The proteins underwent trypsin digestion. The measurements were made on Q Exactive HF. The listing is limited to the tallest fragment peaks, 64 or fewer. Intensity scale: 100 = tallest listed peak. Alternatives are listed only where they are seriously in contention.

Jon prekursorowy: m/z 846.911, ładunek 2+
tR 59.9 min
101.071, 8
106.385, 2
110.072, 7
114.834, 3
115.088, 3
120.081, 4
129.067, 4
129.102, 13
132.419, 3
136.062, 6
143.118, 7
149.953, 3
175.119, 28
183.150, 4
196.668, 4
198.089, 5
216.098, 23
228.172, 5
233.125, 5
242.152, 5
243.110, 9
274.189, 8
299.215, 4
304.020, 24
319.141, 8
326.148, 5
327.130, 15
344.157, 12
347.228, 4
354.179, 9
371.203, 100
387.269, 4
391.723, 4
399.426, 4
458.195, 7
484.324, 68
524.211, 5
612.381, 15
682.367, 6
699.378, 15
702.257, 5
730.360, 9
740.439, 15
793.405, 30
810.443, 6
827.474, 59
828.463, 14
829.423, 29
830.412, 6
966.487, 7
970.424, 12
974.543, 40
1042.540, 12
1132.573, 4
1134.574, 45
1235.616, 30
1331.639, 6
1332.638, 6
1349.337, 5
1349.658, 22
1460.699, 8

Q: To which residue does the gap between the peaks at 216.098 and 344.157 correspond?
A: The gap amounts to 128.059; the matching residue is glutamine (Q) at residue mass 128.059.

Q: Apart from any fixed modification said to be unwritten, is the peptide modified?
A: Yes, it bears carbamidomethylation on C6.

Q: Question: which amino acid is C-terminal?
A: Arginine, R.

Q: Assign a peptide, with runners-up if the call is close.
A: TNQNTC(+57.02)FSQQPIVR
Probability: 99%

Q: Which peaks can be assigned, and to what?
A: {"y4": 484.32, "y7": 827.47, "y9": 1134.57, "y8": 974.54, "y10": 1235.62, "y1": 175.12, "b2": 216.10, "y11": 1349.66, "y5": 612.38, "y6": 740.44, "b3-NH3": 327.13, "b3": 344.16, "internal-QQP": 354.18, "internal-NQ": 243.11, "y12-H2O(2+)": 730.36, "y2": 274.19, "y12-NH3": 1460.70, "imm(Q)": 101.07, "b4": 458.20, "y7-NH3": 810.44, "y11-NH3": 1332.64, "y11-H2O": 1331.64, "b6-NH3": 702.26, "b3-H2O": 326.15, "b2-H2O": 198.09, "y3": 387.27, "imm(F)": 120.08}